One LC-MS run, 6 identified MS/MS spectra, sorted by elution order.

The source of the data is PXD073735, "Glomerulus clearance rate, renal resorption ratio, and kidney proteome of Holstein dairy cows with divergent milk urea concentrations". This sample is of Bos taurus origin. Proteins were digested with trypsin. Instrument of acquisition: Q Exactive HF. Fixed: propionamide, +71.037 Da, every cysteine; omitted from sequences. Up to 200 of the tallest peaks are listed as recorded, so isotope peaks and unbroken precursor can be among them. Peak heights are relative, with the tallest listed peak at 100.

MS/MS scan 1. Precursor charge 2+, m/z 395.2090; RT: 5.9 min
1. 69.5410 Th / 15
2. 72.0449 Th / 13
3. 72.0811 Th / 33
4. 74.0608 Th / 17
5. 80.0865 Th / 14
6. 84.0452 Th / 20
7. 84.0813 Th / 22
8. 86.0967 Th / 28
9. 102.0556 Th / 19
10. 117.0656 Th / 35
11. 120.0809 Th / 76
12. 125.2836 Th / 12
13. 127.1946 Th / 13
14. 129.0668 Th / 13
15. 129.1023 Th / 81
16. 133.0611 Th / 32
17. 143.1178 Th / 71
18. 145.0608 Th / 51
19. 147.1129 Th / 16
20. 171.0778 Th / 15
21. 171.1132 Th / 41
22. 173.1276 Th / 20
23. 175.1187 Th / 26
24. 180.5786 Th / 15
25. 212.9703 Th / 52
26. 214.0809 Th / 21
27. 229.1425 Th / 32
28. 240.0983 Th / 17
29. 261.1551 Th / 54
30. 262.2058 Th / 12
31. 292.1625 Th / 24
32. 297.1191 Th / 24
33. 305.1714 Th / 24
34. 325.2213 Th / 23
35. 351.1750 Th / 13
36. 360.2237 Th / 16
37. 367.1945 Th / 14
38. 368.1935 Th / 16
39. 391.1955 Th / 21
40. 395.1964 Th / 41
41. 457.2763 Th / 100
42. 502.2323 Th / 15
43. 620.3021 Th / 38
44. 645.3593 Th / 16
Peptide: GSSTPVKN
Estimated confidence: 98%
Other candidates: none
Cleavages seen: 5 of 7
Peak assignments: y4 = 457.2763 | y2 = 261.1551 | b2 = 145.0608 | a2 = 117.0656 | imm V = 72.0811 | y1 = 133.0611 | y4(2+) = 229.1425 | int PVK = 325.2213 | imm K-NH3 = 84.0813 | b3-H2O = 214.0809 | imm T = 74.0608 | y3 = 360.2237 | y6 = 645.3593

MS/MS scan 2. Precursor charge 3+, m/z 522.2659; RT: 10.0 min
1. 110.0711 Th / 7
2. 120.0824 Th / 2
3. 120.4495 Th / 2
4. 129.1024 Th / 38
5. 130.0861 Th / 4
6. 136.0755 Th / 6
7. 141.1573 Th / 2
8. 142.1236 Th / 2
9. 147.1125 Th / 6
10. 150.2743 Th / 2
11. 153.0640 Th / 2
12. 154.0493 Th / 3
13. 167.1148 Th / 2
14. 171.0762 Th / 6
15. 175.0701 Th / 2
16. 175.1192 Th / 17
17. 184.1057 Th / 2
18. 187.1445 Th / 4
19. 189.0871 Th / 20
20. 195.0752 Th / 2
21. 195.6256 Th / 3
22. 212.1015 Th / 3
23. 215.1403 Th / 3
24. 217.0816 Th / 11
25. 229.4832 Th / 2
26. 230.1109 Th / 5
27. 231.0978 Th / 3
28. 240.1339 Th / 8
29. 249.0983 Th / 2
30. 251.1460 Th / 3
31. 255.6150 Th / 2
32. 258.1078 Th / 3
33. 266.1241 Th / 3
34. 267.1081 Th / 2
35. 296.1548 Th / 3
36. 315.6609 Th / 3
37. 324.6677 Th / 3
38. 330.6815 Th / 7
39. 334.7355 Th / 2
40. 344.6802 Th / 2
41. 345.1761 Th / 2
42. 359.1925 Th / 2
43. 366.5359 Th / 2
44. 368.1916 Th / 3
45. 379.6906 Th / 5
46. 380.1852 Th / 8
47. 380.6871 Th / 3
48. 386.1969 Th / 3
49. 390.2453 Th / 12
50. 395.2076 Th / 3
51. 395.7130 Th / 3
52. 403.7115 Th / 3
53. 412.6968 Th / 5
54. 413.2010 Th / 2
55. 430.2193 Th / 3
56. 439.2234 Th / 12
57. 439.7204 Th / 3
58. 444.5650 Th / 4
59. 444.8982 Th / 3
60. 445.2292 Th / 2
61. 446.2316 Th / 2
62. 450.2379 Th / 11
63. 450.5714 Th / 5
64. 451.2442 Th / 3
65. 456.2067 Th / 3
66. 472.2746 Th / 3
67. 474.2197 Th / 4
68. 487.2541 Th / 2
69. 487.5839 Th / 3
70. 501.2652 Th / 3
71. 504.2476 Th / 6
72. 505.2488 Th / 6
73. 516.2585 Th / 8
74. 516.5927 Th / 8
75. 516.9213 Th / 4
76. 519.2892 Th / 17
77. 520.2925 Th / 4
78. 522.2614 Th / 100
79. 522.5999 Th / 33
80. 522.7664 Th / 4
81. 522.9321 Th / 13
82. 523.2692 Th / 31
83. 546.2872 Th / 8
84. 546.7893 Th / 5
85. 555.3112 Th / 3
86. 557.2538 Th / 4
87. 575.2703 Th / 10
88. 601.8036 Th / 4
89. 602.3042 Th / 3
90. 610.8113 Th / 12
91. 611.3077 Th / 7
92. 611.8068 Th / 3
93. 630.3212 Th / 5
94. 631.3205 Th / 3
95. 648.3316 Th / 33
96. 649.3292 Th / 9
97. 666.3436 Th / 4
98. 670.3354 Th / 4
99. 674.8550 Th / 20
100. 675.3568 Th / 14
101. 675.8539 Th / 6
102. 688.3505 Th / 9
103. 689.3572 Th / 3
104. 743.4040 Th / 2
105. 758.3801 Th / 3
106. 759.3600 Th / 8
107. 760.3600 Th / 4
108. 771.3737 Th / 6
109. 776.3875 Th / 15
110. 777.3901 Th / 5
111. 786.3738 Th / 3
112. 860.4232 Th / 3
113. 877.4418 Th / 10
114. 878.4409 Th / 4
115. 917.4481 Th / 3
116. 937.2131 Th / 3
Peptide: SEKETLTQEESKR
Estimated confidence: 99%
Other candidates: none
Cleavages seen: 10 of 12
Peak assignments: prec(3+) = 522.2614 | prec(3+) isotope = 522.5999 | y5 = 648.3316 | a2 = 189.0871 | y11(2+) = 674.8550 | y1 = 175.1192 | y4 = 519.2892 | y6 = 776.3875 | y11(2+) isotope = 675.3568 | prec(3+) 2nd isotope = 522.9321 | y3 = 390.2453 | y10(2+) = 610.8113 | y7(2+) = 439.2234 | b2 = 217.0816 | y11(3+) = 450.2379 | b5 = 575.2703 | y7 = 877.4418 | b6 = 688.3505 | y5 isotope = 649.3292 | y6-NH3 = 759.3600 | prec-NH3(3+) = 516.5927 | y6-NH3(2+) = 380.1852 | y9(2+) = 546.2872 | prec-H2O(3+) = 516.2585 | y10(2+) isotope = 611.3077 | y11(2+) 2nd isotope = 675.8539 | y6 isotope = 777.3901 | y9(2+) isotope = 546.7893 | y5-H2O = 630.3212 | y11(3+) isotope = 450.5714 | y6-H2O(2+) = 379.6906 | y6-NH3 isotope = 760.3600 | b6-H2O = 670.3354 | y4 isotope = 520.2925 | y7 isotope = 878.4409 | y11-NH3(2+) = 666.3436 | int TL-CO = 187.1445 | b5-H2O = 557.2538 | b4 = 474.2197 | y10-H2O(2+) = 601.8036 | y10-H2O(2+) isotope = 602.3042 | y6-NH3(2+) isotope = 380.6871 | y6-H2O = 758.3801 | int KETL = 472.2746 | y7-H2O(2+) = 430.2193 | y10(2+) 2nd isotope = 611.8068 | y5-H2O(2+) = 315.6609 | b4-H2O = 456.2067 | y5(2+) = 324.6677 | int ET = 231.0978 | y7-NH3 = 860.4232 | b7(2+) = 395.2076 | int QE = 258.1078 | y5-H2O isotope = 631.3205 | y3(2+) = 195.6256 | b7-H2O(2+) = 386.1969 | int TL = 215.1403 | b8 = 917.4481 | b7(2+) isotope = 395.7130 | y4-H2O(2+) = 251.1460 | b6 isotope = 689.3572 | b6(2+) = 344.6802 | y8-NH3(2+) = 487.2541 | b3 = 345.1761 | int KET = 359.1925 | int ETLT = 445.2292

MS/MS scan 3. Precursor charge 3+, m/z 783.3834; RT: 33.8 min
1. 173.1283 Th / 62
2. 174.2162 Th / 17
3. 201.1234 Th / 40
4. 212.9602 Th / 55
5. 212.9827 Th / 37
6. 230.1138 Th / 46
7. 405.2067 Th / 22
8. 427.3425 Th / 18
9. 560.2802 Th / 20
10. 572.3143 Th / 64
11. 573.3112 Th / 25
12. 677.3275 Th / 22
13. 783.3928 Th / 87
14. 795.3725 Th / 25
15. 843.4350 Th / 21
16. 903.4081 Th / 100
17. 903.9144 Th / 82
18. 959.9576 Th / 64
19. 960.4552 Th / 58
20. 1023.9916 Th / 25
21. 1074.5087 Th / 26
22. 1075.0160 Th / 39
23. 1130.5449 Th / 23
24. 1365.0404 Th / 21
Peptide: SLTQLSESQLKDNNTEQEQR
Estimated confidence: 90%
Other candidates: none
Cleavages seen: 6 of 19
Peak assignments: y15(2+) = 903.4081 | y15(2+) isotope = 903.9144 | y16(2+) = 959.9576 | a2 = 173.1283 | y16(2+) isotope = 960.4552 | int TQ = 230.1138 | b2 = 201.1234 | y18(2+) isotope = 1075.0160 | y18(2+) = 1074.5087 | y13(2+) = 795.3725 | y17(2+) = 1023.9916 | y4 = 560.2802

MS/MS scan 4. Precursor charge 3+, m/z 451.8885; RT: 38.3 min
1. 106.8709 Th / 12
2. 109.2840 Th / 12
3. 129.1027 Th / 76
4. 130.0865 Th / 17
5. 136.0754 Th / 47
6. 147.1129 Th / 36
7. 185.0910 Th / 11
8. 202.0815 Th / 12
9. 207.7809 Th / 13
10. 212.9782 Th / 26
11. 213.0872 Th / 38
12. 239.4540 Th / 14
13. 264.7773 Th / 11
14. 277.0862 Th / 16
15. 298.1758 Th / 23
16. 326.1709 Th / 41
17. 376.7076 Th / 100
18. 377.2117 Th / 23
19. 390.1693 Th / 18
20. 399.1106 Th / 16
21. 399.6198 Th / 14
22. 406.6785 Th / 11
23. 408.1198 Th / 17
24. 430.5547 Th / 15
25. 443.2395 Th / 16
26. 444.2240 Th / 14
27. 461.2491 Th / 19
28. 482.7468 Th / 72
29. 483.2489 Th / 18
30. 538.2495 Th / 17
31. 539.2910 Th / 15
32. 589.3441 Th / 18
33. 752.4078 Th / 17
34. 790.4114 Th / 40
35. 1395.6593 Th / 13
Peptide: M[Oxidation]ELPDYKQWK
Estimated confidence: 99%
Other candidates: none
Cleavages seen: 6 of 9
Peak assignments: y5(2+) = 376.7076 | y1-H2O = 129.1027 | y7(2+) = 482.7468 | imm Y = 136.0754 | b3-CH4SO = 326.1709 | b2-CH4SO = 213.0872 | y1 = 147.1129 | y5(2+) isotope = 377.2117 | y3 = 461.2491 | b3 = 390.1693 | y7(2+) isotope = 483.2489 | y4 = 589.3441 | y5 = 752.4078 | y1-NH3 = 130.0865 | b5-CH4SO = 538.2495 | y3-H2O = 443.2395 | b2 = 277.0862 | prec-CH4SO(3+) = 430.5547 | y8(2+) = 539.2910 | y3-NH3 = 444.2240

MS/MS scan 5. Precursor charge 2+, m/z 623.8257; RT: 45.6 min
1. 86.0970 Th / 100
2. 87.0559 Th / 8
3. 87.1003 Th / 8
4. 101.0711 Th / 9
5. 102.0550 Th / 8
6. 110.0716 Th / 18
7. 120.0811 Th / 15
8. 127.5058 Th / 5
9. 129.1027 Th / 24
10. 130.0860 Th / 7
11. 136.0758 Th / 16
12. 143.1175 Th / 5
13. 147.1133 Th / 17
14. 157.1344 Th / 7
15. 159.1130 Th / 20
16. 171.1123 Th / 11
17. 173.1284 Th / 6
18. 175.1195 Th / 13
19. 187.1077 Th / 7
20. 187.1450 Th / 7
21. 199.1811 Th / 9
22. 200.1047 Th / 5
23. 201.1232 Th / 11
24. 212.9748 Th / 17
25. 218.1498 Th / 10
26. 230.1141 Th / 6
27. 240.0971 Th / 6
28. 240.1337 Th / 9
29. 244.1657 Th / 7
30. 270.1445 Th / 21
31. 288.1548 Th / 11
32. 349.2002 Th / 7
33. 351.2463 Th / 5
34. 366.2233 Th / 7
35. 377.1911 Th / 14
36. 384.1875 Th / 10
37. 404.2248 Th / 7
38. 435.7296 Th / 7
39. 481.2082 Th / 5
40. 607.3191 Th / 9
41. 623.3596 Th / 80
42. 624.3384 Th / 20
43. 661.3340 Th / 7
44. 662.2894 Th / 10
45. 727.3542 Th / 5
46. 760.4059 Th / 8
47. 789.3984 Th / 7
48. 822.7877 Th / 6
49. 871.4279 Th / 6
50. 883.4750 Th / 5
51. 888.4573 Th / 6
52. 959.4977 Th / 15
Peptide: SSLAQVEQWAK
Estimated confidence: 99%
Other candidates: none
Cleavages seen: 7 of 10
Peak assignments: imm L/I = 86.0970 | y1-H2O = 129.1027 | b3-H2O = 270.1445 | y1 = 147.1133 | y8 = 959.4977 | y2-NH3 = 201.1232 | b3 = 288.1548 | y2 = 218.1498 | imm Q = 101.0711 | y6 = 760.4059 | imm L/I isotope = 87.1003 | imm E = 102.0550 | y3 = 404.2248 | y5 = 661.3340 | y1-NH3 = 130.0860 | y7-H2O(2+) = 435.7296 | y7-NH3 = 871.4279 | y7 = 888.4573 | int AQ = 200.1047

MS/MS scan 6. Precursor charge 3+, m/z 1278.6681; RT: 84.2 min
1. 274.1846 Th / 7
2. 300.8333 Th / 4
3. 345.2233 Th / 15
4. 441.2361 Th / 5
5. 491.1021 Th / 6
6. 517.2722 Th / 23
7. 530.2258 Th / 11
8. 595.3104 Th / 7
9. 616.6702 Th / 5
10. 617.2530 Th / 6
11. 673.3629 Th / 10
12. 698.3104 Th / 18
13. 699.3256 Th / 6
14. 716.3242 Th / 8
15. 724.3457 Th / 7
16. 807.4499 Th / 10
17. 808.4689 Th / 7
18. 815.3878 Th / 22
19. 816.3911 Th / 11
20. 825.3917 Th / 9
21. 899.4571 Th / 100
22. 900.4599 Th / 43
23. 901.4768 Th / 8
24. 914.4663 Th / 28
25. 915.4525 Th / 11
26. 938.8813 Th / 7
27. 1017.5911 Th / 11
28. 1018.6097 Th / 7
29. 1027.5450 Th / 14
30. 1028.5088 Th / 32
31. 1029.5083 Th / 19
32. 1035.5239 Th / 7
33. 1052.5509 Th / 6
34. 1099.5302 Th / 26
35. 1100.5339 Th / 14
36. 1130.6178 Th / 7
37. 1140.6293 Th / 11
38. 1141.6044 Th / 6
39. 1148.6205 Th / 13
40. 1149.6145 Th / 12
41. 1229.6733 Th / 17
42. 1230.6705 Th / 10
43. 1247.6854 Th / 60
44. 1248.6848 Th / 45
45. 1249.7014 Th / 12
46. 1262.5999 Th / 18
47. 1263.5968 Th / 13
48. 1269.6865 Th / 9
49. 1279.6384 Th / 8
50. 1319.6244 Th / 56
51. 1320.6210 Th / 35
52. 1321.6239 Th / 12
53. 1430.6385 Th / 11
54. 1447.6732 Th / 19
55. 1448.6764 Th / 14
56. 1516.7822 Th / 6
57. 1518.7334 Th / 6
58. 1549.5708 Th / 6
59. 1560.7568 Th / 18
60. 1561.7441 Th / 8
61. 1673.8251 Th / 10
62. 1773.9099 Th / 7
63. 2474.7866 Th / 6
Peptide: TEPLPGETPLLVPGDPYSVVVLLQGYAEPEGVGDAVR
Estimated confidence: 99%
Other candidates: none
Cleavages seen: 20 of 36
Peak assignments: y9 = 899.4571 | b12 = 1247.6854 | y13 = 1319.6244 | b12 isotope = 1248.6848 | y9 isotope = 900.4599 | y13 isotope = 1320.6210 | y10 = 1028.5088 | y11 = 1099.5302 | y5 = 517.2722 | y10 isotope = 1029.5083 | y14 = 1447.6732 | y15 = 1560.7568 | y12 = 1262.5999 | b12-H2O = 1229.6733 | y3 = 345.2233 | y11 isotope = 1100.5339 | y14 isotope = 1448.6764 | b11 = 1148.6205 | y12 isotope = 1263.5968 | b11 isotope = 1149.6145 | y13 2nd isotope = 1321.6239 | int PGDPY = 530.2258 | y14-NH3 = 1430.6385 | y7 = 673.3629 | b12-H2O isotope = 1230.6705 | y16 = 1673.8251 | b8 = 825.3917 | b7 = 724.3457 | b6 = 595.3104 | y2 = 274.1846 | b10 = 1035.5239 | b11-H2O = 1130.6178 | int PGDPYS = 617.2530 | b15 = 1516.7822 | b4 = 441.2361